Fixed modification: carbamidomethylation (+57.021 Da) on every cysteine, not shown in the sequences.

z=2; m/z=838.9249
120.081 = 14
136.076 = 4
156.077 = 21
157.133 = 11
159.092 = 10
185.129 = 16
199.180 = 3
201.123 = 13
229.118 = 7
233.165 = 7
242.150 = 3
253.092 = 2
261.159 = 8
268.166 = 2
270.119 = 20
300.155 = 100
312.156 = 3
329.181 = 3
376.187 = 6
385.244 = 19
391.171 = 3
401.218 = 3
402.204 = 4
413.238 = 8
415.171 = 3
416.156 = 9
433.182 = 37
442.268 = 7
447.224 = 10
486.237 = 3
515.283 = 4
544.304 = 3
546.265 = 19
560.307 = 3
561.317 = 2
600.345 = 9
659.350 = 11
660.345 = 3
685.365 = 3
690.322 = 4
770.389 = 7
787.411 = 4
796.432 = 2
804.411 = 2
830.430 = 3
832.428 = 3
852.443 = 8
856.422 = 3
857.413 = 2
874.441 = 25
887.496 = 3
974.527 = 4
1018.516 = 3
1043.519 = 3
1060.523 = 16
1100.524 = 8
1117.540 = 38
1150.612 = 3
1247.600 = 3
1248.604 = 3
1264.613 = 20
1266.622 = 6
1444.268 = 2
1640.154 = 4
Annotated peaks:
156.077  y1
270.119  y2
433.182  y3
546.265  y4
659.350  y5
787.411  y6
874.441  y7
1060.523  y8
1117.540  y9
1264.613  y10
185.129  b2
300.155  b3
413.238  b4
560.307  b5
253.092  y2-NH3
415.171  y3-H2O
416.156  y3-NH3
770.389  y6-NH3
856.422  y7-H2O
857.413  y7-NH3
1100.524  y9-NH3
1247.600  y10-NH3
157.133  a2
385.244  a4
201.123  int(DL-CO)
229.118  int(DL)
233.165  int(LF-CO)
242.150  int(QL)
261.159  int(LF)
329.181  int(SQL)
376.187  int(DLF)
442.268  int(SQLI)
447.224  int(ADLF)
120.081  immonium F
136.076  immonium Y
159.092  immonium W
1248.604  y10-NH3 M+1
Putative peptide: LADLFGWSQLIYNH
Reliability: high
Molecular formula: C80H113N19O21 | Share of listed intensity explained: 84% | Bond coverage: 12 of 13 | Organism: Homo sapiens | Neutral mass: 1675.835 Da | Stretches of unproven order: L1-A2

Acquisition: Sample organism: Homo sapiens. Conditions of this sample: run type: fraction series; strain: MHCC97H; material: cells; health: hepatocellular carcinoma; method: Q Exactive, data-dependent LC-MS/MS; fraction: fraction 20. Fragmentation: HCD.